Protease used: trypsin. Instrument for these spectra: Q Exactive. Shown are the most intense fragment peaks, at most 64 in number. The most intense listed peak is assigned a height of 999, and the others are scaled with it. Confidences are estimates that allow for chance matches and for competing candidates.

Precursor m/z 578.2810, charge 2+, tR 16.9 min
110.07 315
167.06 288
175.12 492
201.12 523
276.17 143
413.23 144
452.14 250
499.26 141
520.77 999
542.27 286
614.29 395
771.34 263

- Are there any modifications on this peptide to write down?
  No.

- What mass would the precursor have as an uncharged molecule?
  1154.547 Da, from (m/z − 1.00728) × 2.

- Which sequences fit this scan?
  DLRNDEHTR 0.99

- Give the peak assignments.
  110.07: immonium H
175.12: y1+
201.12: a2+
276.17: y2+
413.23: y3+
499.26: b4+
520.77: y8++
542.27: y4+
614.29: b5+
771.34: y6+

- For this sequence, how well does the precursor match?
  The computed m/z is 578.2787; the error is therefore +4.0 ppm.